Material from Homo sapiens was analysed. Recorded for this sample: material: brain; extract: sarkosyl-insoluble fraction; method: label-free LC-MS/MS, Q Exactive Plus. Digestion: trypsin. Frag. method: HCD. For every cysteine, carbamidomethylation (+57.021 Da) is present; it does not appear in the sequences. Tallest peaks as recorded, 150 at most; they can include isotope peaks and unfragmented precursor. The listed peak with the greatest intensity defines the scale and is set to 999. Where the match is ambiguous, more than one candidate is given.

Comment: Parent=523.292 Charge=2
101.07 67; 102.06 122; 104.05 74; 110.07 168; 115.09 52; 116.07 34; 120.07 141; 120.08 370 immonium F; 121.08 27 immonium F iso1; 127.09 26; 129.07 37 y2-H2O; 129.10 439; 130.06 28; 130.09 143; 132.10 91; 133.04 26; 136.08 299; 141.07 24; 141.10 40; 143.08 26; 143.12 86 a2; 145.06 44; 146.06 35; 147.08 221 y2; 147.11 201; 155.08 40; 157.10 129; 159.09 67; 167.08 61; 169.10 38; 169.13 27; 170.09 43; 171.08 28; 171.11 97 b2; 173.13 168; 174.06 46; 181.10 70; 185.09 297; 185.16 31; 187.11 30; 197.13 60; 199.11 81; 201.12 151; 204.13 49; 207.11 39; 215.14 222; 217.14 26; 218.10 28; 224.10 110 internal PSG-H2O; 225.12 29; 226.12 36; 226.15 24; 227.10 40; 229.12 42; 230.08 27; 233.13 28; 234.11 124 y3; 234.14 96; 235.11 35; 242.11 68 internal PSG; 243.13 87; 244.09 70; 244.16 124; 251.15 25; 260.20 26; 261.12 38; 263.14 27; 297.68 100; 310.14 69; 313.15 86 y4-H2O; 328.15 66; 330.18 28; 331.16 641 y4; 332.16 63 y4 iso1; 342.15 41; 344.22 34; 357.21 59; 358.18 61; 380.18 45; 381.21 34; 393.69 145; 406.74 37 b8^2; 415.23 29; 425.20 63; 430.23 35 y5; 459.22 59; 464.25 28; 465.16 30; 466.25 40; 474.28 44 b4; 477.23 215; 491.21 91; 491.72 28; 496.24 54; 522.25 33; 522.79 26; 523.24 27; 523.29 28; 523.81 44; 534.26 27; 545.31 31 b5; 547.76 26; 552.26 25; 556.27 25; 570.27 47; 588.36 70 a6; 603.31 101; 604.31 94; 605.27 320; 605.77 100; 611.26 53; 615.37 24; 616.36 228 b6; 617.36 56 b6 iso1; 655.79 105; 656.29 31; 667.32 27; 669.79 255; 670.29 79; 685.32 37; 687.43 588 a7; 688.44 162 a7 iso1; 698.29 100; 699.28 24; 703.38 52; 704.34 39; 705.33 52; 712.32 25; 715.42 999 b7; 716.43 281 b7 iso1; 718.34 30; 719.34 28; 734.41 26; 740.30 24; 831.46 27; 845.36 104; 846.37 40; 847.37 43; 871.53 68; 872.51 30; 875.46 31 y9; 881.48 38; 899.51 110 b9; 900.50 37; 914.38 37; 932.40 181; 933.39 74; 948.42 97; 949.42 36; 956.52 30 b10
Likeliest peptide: GLFRAAVPSGA, secure, 99%
Chemical formula: C47H76N14O13 | Intensity explained: 35% | Bond coverage: 8 of 10 | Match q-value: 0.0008 | Measured neutral mass: 1044.569 Da | Order not fixed by the main ion series: G1-L2, F3-R4